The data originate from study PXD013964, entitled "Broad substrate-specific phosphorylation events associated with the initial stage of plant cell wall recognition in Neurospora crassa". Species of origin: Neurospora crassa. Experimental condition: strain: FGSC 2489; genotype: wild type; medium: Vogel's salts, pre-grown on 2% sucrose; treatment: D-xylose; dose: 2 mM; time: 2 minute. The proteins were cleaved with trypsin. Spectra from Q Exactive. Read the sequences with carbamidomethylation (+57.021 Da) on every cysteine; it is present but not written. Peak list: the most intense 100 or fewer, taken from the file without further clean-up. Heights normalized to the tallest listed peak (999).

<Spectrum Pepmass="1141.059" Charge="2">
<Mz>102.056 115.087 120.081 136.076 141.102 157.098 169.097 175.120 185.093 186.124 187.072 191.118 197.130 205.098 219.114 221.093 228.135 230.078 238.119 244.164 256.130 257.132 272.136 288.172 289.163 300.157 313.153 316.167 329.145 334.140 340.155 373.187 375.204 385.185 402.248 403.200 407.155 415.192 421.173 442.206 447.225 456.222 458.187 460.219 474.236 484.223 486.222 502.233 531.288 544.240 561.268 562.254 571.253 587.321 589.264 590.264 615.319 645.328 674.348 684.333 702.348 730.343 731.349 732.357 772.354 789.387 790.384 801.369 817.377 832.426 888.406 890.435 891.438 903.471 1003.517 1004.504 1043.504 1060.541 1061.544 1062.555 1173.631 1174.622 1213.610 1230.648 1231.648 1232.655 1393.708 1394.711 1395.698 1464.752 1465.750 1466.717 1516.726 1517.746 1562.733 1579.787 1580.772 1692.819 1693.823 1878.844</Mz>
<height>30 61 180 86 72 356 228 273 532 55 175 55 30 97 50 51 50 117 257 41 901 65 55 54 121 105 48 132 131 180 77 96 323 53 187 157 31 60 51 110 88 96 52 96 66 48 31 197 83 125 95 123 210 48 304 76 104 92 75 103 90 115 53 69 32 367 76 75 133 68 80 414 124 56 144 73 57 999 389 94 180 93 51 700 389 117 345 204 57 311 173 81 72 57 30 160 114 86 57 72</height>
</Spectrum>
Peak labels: 1060.541 -> y10; 256.130 -> b3; 1230.648 -> y12; 185.093 -> b2; 890.435 -> y8; 1061.544 -> y10 isotope; 1231.648 -> y12 isotope; 789.387 -> y7; 157.098 -> a2; 1393.708 -> y13; 375.204 -> a4; 1464.752 -> y14; 589.264 -> b6; 175.120 -> y1; 238.119 -> b3-H2O; 169.097 -> internal PA; 571.253 -> b6-H2O; 1394.711 -> y13 isotope; 502.233 -> internal PAFGE; 402.248 -> y3; 334.140 -> internal FGE; 1173.631 -> y11; 120.081 -> imm. F; 187.072 -> internal GE; 1465.750 -> y14 isotope; 1579.787 -> y15; 403.200 -> b4; 1003.517 -> y9; 817.377 -> b8; 316.167 -> internal PAF; 891.438 -> y8 isotope; 289.163 -> y2; 1232.655 -> y12 2nd isotope; 442.206 -> b5-H2O; 300.157 -> internal GEL; 615.319 -> internal PAFGEL; 684.333 -> b7-H2O; 205.098 -> internal FG; 460.219 -> b5; 373.187 -> internal PAFG; 561.268 -> a6; 1062.555 -> y10 2nd isotope; 645.328 -> y5; 702.348 -> b7; 447.225 -> internal FGEL; 136.076 -> imm. Y; 531.288 -> y4; 888.406 -> b9; 790.384 -> y7 isotope; 590.264 -> b6 isotope; 1004.504 -> y19-H2O 2+; 141.102 -> internal PA-CO; 732.357 -> y6; 257.132 -> b3 isotope; 1043.504 -> y10-NH3; 191.118 -> internal AF-CO; 272.136 -> y2-NH3; 385.185 -> b4-H2O; 221.093 -> internal YG; 1213.610 -> y12-NH3; 228.135 -> a3; 219.114 -> internal AF; 587.321 -> y11 2+; 772.354 -> y7-NH3; 407.155 -> internal DAYG; 1562.733 -> y15-NH3; 102.056 -> imm. E
Shortlist:
#1 SPAFGELDAYGIGLTGSNELNR [99%]
Intensity explained: 84%; Bond coverage: 20 of 21; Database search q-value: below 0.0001; Taxon: Neurospora crassa